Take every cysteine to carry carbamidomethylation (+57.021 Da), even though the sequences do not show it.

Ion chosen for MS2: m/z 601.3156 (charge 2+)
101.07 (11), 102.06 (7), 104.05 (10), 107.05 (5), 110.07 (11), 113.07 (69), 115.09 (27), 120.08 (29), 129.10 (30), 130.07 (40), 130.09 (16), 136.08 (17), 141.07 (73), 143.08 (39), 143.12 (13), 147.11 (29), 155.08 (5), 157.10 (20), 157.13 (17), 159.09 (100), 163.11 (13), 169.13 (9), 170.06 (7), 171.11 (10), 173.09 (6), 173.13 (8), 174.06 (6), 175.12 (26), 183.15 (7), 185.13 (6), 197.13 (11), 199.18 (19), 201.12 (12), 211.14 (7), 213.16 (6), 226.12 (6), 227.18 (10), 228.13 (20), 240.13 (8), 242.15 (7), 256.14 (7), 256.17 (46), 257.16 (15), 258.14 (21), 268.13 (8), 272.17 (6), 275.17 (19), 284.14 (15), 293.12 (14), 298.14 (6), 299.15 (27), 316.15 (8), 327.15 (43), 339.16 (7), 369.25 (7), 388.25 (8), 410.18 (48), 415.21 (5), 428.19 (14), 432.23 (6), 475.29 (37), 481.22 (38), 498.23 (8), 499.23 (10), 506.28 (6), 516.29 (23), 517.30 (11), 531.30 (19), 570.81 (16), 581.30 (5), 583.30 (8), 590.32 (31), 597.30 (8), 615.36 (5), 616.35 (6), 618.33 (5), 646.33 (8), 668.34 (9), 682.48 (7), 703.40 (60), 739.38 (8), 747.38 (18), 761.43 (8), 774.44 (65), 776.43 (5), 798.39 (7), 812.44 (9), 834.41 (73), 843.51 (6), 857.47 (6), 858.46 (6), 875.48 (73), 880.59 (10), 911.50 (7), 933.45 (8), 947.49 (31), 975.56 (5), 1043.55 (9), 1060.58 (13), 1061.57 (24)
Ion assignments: 101.07 (imm Q); 113.07 (a1); 129.10 (y1-H2O); 130.09 (y1-NH3); 141.07 (b1); 147.11 (y1); 155.08 (internal TA-H2O); 157.13 (internal AL-CO); 159.09 (imm W); 173.09 (internal TA); 173.13 (internal SL-CO); 185.13 (internal AL); 201.12 (internal SL); 242.15 (internal LQ); 257.16 (y2-H2O); 258.14 (y2-NH3); 275.17 (y2); 298.14 (internal LDS-H2O); 299.15 (a2); 316.15 (internal LDS); 327.15 (b2); 388.25 (y3); 410.18 (b3-H2O); 428.19 (b3); 475.29 (y4); 481.22 (b4-H2O); 499.23 (b4); 590.32 (y5); 703.40 (y6); 774.44 (y7); 857.47 (y8-H2O); 858.46 (y8-NH3); 875.48 (y8); 1043.55 (y9-H2O); 1061.57 (y9)
Sequences that fit: {"[Carbamyl]-PWTALDSLQK": 0.99}
Molecular formula: C54H84N14O17
Mass error: +2.3 ppm
Protein's organism: Homo sapiens
Observed mass: 1200.617 Da
Residues the ladder does not order: none

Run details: Source organism: Homo sapiens. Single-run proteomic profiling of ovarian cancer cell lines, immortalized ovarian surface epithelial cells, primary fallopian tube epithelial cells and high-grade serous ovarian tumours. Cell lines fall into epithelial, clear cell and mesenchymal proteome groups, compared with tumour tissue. The sample: material: cell line; strain: KURAMOCHI. Digestion was done with trypsin. Fragmentation method: HCD.